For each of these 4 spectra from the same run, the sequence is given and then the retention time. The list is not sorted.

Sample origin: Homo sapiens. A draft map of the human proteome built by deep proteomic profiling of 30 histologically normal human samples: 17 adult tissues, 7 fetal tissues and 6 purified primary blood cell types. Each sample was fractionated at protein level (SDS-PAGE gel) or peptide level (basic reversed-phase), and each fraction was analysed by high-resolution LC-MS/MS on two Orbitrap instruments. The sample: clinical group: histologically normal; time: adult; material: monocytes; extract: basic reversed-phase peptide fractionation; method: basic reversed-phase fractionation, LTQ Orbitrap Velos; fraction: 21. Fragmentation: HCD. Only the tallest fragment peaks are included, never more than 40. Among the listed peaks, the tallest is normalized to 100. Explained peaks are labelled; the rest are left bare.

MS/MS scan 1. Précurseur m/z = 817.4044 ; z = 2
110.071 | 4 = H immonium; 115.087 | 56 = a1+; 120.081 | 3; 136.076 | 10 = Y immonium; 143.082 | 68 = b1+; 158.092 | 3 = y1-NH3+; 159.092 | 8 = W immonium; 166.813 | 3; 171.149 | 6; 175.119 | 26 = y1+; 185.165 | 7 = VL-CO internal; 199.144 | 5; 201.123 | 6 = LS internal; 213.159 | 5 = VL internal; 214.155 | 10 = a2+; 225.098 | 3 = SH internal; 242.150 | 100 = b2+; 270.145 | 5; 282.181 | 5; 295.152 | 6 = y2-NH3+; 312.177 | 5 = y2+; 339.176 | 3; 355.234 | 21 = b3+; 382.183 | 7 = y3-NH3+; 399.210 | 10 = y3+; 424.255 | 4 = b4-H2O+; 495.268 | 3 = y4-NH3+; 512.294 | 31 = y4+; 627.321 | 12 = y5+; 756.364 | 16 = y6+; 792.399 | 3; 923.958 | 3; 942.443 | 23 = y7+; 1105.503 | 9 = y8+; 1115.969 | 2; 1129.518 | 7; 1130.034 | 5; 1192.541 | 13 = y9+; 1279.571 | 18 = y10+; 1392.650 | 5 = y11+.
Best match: [Carbamyl]-VVLSSYWEDISHR [99%]
Eluted at 66.0 min

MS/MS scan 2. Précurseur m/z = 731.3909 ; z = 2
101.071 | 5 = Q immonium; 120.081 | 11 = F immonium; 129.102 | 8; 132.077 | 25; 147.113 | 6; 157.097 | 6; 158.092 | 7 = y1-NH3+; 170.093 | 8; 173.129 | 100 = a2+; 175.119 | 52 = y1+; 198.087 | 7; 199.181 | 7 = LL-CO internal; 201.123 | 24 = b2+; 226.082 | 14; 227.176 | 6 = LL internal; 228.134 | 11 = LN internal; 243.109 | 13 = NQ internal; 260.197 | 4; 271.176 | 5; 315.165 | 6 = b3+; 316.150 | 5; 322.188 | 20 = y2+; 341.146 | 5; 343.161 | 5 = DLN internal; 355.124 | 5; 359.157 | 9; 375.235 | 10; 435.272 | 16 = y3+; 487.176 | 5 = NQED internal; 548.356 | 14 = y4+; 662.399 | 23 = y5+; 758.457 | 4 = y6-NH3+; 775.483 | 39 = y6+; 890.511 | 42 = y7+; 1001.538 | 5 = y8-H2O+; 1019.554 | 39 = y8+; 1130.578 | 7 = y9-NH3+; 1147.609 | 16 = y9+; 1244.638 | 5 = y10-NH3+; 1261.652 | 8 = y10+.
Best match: SLNQEDLNLLFR [99%]
Eluted at 55.1 min

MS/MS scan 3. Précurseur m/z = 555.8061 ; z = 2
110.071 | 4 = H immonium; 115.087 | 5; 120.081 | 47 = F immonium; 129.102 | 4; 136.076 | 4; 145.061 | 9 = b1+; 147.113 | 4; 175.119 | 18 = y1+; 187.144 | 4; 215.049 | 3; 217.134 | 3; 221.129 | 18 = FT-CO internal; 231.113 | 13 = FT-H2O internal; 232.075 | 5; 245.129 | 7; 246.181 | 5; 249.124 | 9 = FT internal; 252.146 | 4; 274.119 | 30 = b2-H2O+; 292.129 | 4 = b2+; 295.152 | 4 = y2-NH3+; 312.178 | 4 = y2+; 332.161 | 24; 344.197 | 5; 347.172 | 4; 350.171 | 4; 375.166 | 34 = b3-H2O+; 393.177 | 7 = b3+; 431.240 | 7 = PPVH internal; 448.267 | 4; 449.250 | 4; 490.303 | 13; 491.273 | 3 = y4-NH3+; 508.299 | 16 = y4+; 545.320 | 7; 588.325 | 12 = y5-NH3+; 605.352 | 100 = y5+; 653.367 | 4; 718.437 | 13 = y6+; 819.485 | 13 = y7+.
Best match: [Carbamyl]-TFTLPPVHR [99%]
Eluted at 34.4 min

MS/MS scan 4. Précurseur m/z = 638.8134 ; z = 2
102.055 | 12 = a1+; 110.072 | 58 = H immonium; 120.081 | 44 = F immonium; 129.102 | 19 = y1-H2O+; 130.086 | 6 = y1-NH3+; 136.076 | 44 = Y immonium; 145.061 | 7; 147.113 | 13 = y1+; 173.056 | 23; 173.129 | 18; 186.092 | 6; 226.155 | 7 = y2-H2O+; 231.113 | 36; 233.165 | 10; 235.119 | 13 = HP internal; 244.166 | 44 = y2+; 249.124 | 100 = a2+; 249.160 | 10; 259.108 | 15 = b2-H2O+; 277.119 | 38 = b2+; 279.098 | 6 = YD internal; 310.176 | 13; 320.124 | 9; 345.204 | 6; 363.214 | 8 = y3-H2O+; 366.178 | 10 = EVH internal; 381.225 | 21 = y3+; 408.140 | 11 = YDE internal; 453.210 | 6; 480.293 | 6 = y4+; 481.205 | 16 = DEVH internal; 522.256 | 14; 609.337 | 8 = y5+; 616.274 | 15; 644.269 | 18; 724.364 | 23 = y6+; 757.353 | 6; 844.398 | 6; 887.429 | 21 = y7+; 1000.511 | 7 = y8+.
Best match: EFLYDEVHPK [99%]
Eluted at 27.1 min